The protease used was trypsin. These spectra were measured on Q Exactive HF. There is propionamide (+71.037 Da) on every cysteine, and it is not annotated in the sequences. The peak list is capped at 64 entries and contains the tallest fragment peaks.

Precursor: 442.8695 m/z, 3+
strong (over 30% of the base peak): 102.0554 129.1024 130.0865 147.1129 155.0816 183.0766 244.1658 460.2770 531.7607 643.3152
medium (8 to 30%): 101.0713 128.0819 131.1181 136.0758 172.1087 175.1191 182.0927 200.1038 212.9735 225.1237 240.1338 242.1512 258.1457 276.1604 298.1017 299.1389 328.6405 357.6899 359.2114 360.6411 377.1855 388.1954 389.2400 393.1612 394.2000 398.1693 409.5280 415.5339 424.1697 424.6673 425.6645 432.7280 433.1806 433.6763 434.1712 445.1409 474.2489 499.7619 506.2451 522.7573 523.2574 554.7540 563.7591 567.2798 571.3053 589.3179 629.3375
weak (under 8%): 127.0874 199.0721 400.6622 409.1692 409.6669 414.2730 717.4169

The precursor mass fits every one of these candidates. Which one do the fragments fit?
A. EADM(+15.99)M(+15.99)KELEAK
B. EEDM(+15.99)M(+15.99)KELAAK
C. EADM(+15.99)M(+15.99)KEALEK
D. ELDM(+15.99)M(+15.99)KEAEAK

Choice C, EADM(+15.99)M(+15.99)KEALEK.

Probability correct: 0.99
Ions assigned: 147.1129 = y1; 129.1024 = y1-H2O; 183.0766 = b2-H2O; 102.0554 = a1; 130.0865 = y1-NH3; 531.7607 = y9-CH4SO 2+; 460.2770 = y4; 258.1457 = y2-H2O; 563.7591 = y9 2+; 445.1409 = b4-H2O; 589.3179 = y5; 506.2451 = y8 2+; 434.1712 = b7 2+; 276.1604 = y2; 432.7280 = y7 2+; 389.2400 = y3; 474.2489 = y8-CH4SO 2+; 298.1017 = b3-H2O; 571.3053 = y5-H2O; 554.7540 = y9-H2O 2+; 359.2114 = y6 2+; 360.6411 = b6-H2O 2+; 717.4169 = y6